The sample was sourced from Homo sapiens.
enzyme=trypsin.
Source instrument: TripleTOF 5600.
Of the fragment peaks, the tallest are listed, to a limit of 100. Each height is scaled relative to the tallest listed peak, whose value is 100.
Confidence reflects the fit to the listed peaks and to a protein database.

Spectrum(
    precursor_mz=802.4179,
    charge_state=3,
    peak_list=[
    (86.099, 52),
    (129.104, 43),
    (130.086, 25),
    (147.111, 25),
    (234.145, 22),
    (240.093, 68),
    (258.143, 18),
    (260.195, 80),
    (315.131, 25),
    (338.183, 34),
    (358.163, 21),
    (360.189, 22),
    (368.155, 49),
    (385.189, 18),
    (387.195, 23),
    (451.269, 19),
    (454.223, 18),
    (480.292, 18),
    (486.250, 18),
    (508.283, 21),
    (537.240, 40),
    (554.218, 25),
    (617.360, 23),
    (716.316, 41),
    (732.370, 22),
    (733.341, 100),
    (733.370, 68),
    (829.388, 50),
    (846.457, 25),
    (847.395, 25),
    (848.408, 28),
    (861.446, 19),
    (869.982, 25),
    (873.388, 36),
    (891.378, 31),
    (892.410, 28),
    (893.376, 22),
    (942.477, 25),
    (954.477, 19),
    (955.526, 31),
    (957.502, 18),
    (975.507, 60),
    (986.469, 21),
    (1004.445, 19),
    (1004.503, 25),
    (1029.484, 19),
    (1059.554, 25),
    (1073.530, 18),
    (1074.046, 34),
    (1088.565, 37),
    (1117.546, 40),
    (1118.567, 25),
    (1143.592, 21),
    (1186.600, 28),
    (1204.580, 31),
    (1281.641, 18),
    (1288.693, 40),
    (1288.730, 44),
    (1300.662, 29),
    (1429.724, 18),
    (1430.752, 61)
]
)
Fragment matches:
- 260.195: y2
- 240.093: b2
- 1430.752: b13
- 975.507: y8
- 86.099: imm L/I
- 829.388: y7-H2O
- 368.155: b3
- 1117.546: b10
- 1288.693: y11
- 1088.565: y9
- 873.388: b8-H2O
- 891.378: b8
- 1204.580: b11
- 1300.662: b12-NH3
- 1186.600: b11-H2O
- 942.477: b17-H2O++
- 130.086: y1-NH3
- 147.111: y1
- 554.218: b5
- 847.395: y7
- 869.982: y15++
- 617.360: y5
- 732.370: y6
- 986.469: b9-H2O
- 861.446: y15-NH3++
- 486.250: y4-H2O
- 1073.530: b19++
- 258.143: internal GLS
- 957.502: y8-H2O
Best match: [Gln->pyro-Glu]-QQQEGLSHLISIIKDDLEDIK
Reliability: 99%
Molecular formula: C105H173N27O37; Monoisotopic mass: 2404.2486 Da; Mass error: -6.9 ppm; Explained intensity: 52%; Bonds covered: 14 of 20; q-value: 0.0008; Organism: Homo sapiens; Neutral mass: 2404.232 Da; Stretches of unproven order: Q1-Q2, E4-G5, S7-H8, L17-D19